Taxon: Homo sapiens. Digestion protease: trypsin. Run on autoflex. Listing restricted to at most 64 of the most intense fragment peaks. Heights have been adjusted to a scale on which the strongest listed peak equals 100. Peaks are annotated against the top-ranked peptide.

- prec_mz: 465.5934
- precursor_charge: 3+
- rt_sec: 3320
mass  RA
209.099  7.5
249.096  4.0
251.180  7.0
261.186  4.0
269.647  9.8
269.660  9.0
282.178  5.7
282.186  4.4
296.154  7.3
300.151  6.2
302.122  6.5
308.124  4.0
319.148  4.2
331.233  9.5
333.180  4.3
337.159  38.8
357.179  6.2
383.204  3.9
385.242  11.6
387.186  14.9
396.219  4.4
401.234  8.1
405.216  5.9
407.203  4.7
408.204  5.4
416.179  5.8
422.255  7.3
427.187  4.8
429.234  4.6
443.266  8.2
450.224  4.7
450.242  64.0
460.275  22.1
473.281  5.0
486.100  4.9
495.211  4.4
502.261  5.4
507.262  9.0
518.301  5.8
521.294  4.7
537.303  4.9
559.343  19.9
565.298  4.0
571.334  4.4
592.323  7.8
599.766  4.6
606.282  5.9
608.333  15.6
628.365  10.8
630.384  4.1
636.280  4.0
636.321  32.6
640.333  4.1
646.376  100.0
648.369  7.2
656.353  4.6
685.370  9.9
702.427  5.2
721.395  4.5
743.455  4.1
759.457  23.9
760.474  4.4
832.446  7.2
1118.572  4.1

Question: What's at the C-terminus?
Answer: That is lysine (K).

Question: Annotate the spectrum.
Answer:
331.23 y3 +ALK
460.28 y4 +E
559.34 y5 +V
646.38 y6 +S
759.46 y7 +L
337.16 b3 +AHQ
450.24 b4 +L
636.32 b5 +W
628.37 y6-H2O
521.29 y9-NH3++
319.15 b3-H2O
1118.57 b10-NH3
387.19 SVEA internal
429.23 LSVE internal

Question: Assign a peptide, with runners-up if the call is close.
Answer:
1. AHQLWLSVEALK - 99%